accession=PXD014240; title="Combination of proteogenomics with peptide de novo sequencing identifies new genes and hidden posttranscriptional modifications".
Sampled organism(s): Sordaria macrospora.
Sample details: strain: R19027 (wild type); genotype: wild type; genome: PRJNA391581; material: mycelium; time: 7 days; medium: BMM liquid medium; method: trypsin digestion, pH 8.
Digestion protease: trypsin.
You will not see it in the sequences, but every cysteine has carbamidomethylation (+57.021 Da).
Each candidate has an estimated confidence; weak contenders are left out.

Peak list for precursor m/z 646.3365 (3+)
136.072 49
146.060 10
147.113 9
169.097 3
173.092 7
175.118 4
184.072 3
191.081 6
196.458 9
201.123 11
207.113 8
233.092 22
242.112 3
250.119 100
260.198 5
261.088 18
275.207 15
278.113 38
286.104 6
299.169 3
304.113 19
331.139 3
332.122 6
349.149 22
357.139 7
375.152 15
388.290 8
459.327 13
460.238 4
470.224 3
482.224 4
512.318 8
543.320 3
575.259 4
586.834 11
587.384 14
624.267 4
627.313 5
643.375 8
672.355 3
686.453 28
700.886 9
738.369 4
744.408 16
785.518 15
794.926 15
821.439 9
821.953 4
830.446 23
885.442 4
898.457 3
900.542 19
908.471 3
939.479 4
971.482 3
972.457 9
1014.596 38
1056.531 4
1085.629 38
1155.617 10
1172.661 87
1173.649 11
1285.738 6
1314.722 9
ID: NYATSDISANDVVQAIKK
ID confidence: 99%
Other possibilities: none
Molecular formula: C83H137N23O30
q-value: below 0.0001
Taxon: Sordaria macrospora
Precursor neutral mass: 1935.988 Da
Termini: one end was not made by the enzyme
Order taken from the database: N1-Y2
Annotation:
147.113  y1
275.207  y2
388.290  y3
459.327  y4
587.384  y5
686.453  y6
785.518  y7
900.542  y8
1014.596  y9
1085.629  y10
543.320  y10 2+
1172.661  y11
586.834  y11 2+
1285.738  y12
643.375  y12 2+
700.886  y13 2+
744.408  y14 2+
794.926  y15 2+
830.446  y16 2+
278.113  b2
349.149  b3
821.439  y16-H2O 2+
261.088  b2-NH3
331.139  b3-H2O
332.122  b3-NH3
250.119  a2
173.092  int AT
201.123  int IS
286.104  int TSD-H2O
299.169  int VQA
304.113  int TSD
375.152  int ATSD